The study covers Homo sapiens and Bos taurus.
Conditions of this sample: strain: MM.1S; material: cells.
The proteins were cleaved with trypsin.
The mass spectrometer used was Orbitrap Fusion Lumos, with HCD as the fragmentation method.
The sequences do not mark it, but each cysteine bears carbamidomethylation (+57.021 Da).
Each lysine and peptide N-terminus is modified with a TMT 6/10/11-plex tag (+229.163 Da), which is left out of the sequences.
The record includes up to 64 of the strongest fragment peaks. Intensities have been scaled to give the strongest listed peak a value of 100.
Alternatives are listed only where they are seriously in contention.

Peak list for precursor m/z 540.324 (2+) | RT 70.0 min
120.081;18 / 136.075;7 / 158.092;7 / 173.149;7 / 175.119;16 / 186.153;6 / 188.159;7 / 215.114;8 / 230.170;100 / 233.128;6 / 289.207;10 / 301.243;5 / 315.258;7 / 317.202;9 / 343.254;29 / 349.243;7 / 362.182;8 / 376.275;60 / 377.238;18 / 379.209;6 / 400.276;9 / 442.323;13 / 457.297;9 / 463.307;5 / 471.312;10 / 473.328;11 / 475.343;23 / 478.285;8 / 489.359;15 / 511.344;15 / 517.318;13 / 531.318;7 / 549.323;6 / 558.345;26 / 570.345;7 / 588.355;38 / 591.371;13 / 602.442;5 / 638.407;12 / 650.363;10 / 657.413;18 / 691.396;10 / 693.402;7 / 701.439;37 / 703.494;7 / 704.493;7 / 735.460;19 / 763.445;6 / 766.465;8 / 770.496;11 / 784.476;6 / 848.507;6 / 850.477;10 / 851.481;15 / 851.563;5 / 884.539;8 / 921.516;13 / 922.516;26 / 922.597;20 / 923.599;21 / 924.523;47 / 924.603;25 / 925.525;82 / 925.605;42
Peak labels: 175.119 y1 +R | 379.209 y3 +FG | 650.363 y6 +SAL | 763.445 y7 +L | 317.202 b1 +S | 517.318 b3 +LS | 588.355 b4 +A | 701.439 b5 +L | 848.507 b6 +F | 158.092 y1-NH3 | 215.114 y2-NH3 | 362.182 y3-NH3 | 570.345 b4-H2O | 289.207 a1 | 531.318 precursor-H2O++ | 120.081 imm. F | 230.170 tag ion
Interpretation: SLSALFGR - 0.99
Backbone bonds with an ion: 7 of 7; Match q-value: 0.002; Measured neutral mass: 1078.633 Da; Order not fixed by the main ion series: none